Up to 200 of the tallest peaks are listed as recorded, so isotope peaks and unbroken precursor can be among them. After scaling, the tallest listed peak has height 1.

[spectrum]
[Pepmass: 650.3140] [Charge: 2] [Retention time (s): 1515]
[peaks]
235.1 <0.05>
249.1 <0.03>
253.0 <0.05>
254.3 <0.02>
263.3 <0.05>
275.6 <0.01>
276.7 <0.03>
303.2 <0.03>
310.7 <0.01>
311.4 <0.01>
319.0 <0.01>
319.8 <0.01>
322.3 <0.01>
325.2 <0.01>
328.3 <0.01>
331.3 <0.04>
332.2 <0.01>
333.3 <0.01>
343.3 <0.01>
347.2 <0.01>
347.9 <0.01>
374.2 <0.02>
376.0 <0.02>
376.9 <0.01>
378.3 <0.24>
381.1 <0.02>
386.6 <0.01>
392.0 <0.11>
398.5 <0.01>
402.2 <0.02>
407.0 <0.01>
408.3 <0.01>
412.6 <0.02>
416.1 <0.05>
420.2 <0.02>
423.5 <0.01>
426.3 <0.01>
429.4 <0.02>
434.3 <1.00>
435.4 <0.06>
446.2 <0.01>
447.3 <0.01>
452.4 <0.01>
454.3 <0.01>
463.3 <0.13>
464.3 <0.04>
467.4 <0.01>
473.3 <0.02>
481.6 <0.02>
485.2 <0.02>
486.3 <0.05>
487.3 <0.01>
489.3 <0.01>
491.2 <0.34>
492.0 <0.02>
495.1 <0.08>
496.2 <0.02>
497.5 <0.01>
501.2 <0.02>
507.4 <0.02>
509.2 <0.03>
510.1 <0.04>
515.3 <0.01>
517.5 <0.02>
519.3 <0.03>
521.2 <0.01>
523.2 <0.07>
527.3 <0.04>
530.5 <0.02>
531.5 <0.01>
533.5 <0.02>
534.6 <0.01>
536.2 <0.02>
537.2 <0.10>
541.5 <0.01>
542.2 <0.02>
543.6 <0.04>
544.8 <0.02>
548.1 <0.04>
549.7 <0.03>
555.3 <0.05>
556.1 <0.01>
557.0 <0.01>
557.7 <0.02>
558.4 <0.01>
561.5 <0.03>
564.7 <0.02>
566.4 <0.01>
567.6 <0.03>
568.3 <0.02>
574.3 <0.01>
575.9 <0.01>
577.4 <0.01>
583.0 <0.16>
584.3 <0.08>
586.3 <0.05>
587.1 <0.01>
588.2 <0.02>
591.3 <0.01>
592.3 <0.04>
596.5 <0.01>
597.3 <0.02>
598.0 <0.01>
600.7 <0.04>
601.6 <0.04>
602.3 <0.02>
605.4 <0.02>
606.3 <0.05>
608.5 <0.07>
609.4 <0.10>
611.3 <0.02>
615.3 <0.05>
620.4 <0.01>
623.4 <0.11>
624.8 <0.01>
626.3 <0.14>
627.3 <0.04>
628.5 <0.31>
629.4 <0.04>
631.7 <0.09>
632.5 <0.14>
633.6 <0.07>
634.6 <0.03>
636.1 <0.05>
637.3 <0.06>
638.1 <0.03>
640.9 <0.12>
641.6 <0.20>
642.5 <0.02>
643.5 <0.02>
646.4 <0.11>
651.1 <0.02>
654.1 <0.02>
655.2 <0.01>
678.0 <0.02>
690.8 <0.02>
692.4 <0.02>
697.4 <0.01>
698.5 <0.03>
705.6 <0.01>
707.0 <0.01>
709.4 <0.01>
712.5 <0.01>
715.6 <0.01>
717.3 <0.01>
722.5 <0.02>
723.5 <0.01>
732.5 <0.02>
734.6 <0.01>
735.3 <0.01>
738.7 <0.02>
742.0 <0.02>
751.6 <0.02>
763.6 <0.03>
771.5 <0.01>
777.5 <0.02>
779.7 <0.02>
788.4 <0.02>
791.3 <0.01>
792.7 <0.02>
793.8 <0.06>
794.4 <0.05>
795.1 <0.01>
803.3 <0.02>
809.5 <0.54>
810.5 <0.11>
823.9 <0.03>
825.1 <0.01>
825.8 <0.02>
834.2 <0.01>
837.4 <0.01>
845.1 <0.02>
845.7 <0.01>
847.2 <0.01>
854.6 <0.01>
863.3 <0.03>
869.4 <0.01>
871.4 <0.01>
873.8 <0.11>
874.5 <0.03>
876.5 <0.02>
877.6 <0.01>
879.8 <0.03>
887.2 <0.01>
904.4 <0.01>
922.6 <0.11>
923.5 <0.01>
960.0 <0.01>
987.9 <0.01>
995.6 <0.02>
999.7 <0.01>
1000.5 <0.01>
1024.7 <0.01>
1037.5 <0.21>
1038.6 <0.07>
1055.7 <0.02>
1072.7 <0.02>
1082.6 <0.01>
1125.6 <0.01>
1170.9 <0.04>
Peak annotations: 434.3 = y4; 646.4 = y6 +PD; 809.5 = y7 +Y; 922.6 = y8 +L; 1037.5 = y9 +D; 263.3 = b2 +VY; 378.3 = b3 +D; 491.2 = b4 +L; 473.3 = b4-H2O; 235.1 = a2; 463.3 = a4; 626.3 = a5; 641.6 = p-H2O²⁺; 435.4 = y4+i; 810.5 = y7+i; 1038.6 = y9+i
Candidate: VYDLYPDGTTR [secure, 99%]
Modifications: none; Precursor mass error: -0.6 ppm; Intensity explained: 40%; Cleavages seen: 5 of 10; Observed mass: 1298.613 Da; Order not fixed by the main ion series: V1-Y2, P6-D7, G8-R11

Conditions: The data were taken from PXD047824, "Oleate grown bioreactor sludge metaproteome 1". Experimental condition: organism: bioreactor sludge microbial community; material: anaerobic bioreactor sludge; treatment: oleate (C18:1); medium: oleate; extract: SDS-PAGE gel fraction, trypsin digest; method: nanoLC-MS/MS, LTQ-Orbitrap. Proteins were proteolysed with trypsin. Peptide fragmentation: CID. MS2 resolution: low (0.5 m/z tolerance).